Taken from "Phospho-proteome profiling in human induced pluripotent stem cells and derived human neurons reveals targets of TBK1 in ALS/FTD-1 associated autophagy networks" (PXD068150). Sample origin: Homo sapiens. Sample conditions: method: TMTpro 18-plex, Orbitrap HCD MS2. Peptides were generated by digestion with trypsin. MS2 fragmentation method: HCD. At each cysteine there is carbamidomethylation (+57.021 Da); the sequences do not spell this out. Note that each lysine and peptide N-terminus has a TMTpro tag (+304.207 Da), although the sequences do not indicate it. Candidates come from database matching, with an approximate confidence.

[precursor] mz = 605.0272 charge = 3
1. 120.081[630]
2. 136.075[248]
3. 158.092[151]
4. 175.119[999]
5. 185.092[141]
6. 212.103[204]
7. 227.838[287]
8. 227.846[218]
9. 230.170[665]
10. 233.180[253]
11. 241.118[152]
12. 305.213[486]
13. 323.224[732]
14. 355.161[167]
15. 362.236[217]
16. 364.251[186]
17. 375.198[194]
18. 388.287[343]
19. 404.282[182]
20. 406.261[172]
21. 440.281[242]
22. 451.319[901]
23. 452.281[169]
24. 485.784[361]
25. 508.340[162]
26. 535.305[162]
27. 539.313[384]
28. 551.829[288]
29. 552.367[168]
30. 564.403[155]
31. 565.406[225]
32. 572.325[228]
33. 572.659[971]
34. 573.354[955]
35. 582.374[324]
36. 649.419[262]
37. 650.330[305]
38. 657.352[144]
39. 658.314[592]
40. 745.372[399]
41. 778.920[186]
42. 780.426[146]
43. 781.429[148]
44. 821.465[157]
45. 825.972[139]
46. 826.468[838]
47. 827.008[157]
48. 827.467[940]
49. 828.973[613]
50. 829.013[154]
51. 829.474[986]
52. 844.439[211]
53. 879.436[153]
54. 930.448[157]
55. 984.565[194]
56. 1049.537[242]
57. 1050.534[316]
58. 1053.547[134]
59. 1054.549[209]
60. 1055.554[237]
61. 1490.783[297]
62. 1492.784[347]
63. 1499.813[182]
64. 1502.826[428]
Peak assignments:
  175.119 y1 +R
  582.374 y7²⁺
  406.261 b1 +T
  535.305 b2 +E
  650.330 b3 +D
  879.436 b5 +QT
  158.092 y1-NH3
  305.213 intact tag
Match: TEDQTLITKR
Probability correct: 0.90
Modified residues: only the fixed ones
Elemental formula: C66[13C]14H139N17[15N]4O25
Monoisotopic mass: 1812.0602 Da
Mass error: -0.2 ppm
From protein: Cleavage stimulation factor subunit 3 (CSTF3, Q12996)
Organism: Homo sapiens
Residues whose order the peaks leave open: Q4-T5, L6-K9